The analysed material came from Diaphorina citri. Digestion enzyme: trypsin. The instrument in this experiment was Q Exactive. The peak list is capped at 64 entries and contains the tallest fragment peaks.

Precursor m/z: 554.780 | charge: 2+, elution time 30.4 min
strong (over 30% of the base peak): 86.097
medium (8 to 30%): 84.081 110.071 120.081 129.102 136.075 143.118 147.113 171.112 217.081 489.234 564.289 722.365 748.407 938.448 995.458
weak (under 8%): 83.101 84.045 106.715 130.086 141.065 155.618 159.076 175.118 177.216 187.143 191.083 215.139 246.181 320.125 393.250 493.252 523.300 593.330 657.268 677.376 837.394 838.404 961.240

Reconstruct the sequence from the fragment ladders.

A neutral mass of 1107.545 Da follows from the precursor at m/z 554.780 with charge 2+.

Start at 19.018 (water plus a proton) and follow the y series from the C-terminus:
y1 147.113: +128.095 = K
y2 246.181: +99.068 = V
y3 393.250: +147.069 = F
y5 593.330: +200.080 = a gap that fits A + E (order open)
y6 722.365: +129.035 = E
y7 837.394: +115.029 = D
y8 938.448: +101.054 = T
y9 995.458: +57.010 = G
Step from the last y ion to MH+: 113.09 = L/I

From these steps alone: LGTDE<200.080>FVK. Each L may be isoleucine.

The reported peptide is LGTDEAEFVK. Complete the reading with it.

200.080 Da is AE, whose residues add up to 200.080.
The whole peptide comes to 1107.545 Da, against 1107.545 measured.

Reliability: 0.99
Marked peaks: 84.045 (E-H2O immonium), 84.081 (K-NH3 immonium), 86.097 (L/I immonium), 120.081 (F immonium), 129.102 (y1-H2O), 130.086 (y1-NH3), 141.065 (GT-H2O internal), 143.118 (a2), 147.113 (y1), 159.076 (GT internal), 171.112 (b2), 217.081 (TD internal), 246.181 (y2), 393.250 (y3), 489.234 (y9-H2O^2), 593.330 (y5), 722.365 (y6), 837.394 (y7), 838.404 (y7 13C), 938.448 (y8), 995.458 (y9)